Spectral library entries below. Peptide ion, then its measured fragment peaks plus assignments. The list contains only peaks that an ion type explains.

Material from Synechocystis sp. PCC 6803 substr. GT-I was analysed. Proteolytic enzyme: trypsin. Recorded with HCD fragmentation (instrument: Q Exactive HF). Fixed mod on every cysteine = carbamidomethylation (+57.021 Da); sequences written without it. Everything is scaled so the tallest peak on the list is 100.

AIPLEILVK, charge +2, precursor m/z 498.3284
70.066 62 P immonium
72.081 7 V immonium
84.081 3 K-NH3 immonium
86.097 45 L/I immonium
129.102 9 y1-H2O
130.086 8 y1-NH3
147.113 20 y1
157.133 87 a2
183.149 30 int. IP-CO
185.128 20 b2
211.144 16 int. IP
228.170 1 y2-H2O
243.134 2 int. LE
246.181 7 y2
340.186 16 int. PLE
356.218 5 int. LEI
359.265 6 y3
406.268 100 y7(2+)
453.270 16 int. IPLE
455.286 2 int. EILV
469.301 1 int. LEIL
472.349 6 y4
566.354 14 int. PLEIL
583.381 2 y5-H2O
601.392 19 y5
665.423 4 int. PLEILV
714.476 14 y6
811.529 19 y7
Reliability: high, 99%

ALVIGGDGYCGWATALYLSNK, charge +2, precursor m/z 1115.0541
157.134 22 a2
185.128 71 b2
185.165 8 int. LV-CO
201.123 5 int. LS
213.160 8 int. LV
261.156 17 y2
284.197 100 b3
343.161 13 int. IGGD
348.188 48 y3
369.286 6 a4
397.281 7 b4
461.272 40 y4
624.335 52 y5
737.419 32 y6
808.456 26 y7
909.505 35 y8
973.459 9 y18(2+)
980.542 42 y9
1006.468 5 b10
1166.624 13 y10
1223.644 43 y11
1383.661 43 y12
1546.737 10 y13
1603.760 26 y14
1718.778 12 y15
1775.807 21 y16
1814.810 5 y17-H2O
1832.829 67 y17
1945.914 17 y18
Reliability: high, 99%

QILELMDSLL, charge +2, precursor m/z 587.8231
84.045 2 E-H2O immonium
86.097 100 L/I immonium
104.053 15 M immonium
132.102 21 y1
173.129 3 int. SL-CO
185.056 3 int. DS-H2O
201.124 3 int. SL
203.066 1 int. DS
214.155 4 a2
215.140 1 int. LE-CO
242.150 5 b2
243.134 6 int. LE
245.187 7 y2
247.075 1 int. MD
338.208 5 b3-NH3
355.234 3 b3
356.218 3 int. ILE
360.159 1 int. LMD
466.267 4 b4-H2O
467.249 6 b4-NH3
484.276 8 b4
489.202 1 int. ELMD
579.352 4 b5-H2O
580.336 5 b5-NH3
597.361 12 b5
728.402 4 b6
825.417 2 b7-H2O
843.428 4 b7
912.447 4 b8-H2O
930.463 3 b8
Reliability: high, 99%

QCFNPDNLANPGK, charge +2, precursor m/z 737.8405
120.081 34 F immonium
129.102 29 y1-H2O
130.086 15 y1-NH3
147.113 27 y1
204.135 5 y2
228.134 5 int. NL
234.124 6 int. FN-CO
262.119 21 int. FN
271.086 6 b2-H2O
272.070 42 b2-NH3
283.177 6 y3-H2O
289.097 33 b2
301.187 100 y3
327.129 6 int. NPD
398.202 5 y4-NH3
415.229 26 y4
419.138 8 b3-NH3
436.163 7 b3
463.241 15 y9(2+)
486.266 7 y5
532.196 17 b4-H2O
625.294 22 int. PDNLAN
713.395 20 y7
728.838 34 parent-H2O(2+)
729.339 39 parent-H2O(2+) iso1
908.446 7 y9-NH3
925.474 89 y9
1039.519 20 y10
1156.480 23 b10-H2O
1186.584 19 y11
Reliability: high, 99%

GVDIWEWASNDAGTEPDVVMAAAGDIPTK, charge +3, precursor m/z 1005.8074
213.087 28 int. PD
248.161 9 y2
272.124 23 b3
312.155 35 int. PDV
316.129 7 int. WE
327.203 6 y3-H2O
345.213 100 y3
357.214 11 a4
385.208 11 b4
411.224 14 int. PDVV
458.298 27 y4
543.296 7 a5
544.240 4 int. DIWE
571.287 10 b5
573.326 6 y5
613.301 6 int. PDVVMA
630.346 35 y6
672.339 4 a6
692.863 9 y14(2+)
700.330 20 b6
701.386 32 y7
772.421 37 y8
843.458 43 y9
858.413 5 a7
886.410 16 b7
929.444 4 y19(2+)
939.439 4 b8-H2O
957.447 17 b8
974.498 58 y10
1073.567 32 y11
1172.633 6 y12
1273.553 4 b11
1344.588 6 b12
1384.717 53 y14
1513.750 5 y15
1613.692 9 b15-H2O
1614.666 9 b15-NH3
1631.702 11 b15
1671.828 6 y17
Reliability: high, 99%

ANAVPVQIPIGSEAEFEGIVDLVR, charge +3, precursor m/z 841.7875
175.119 16 y1
183.149 8 int. IP-CO
186.087 35 b2
197.129 6 int. VP
201.087 4 int. EA
211.145 5 int. IP
214.155 4 int. QI-CO
242.150 4 int. QI
249.123 6 int. EF-CO
257.125 100 b3
268.166 4 int. AVP
274.187 9 y2
277.118 7 int. EF
325.187 62 int. PVQ
328.198 18 a4
334.140 4 int. FEG
356.193 32 b4
387.271 19 y3
438.271 31 int. PVQI
484.240 6 int. PIGSE
502.299 23 y4
555.277 9 int. PIGSEA
601.367 41 y5
648.408 7 int. PVQIPI
680.372 7 b7
714.450 14 y6
771.473 87 y7
776.431 10 b8-NH3
793.457 22 b8
865.952 22 y16(2+)
882.504 4 y8-H2O
900.515 46 y8
1047.584 48 y9
1084.584 5 y20(2+)
1176.626 21 y10
1247.664 17 y11
1376.709 5 y12
1463.739 5 y13
1476.773 5 b15
1520.759 14 y14
1712.893 4 y16-H2O
1730.898 41 y16
Reliability: high, 99%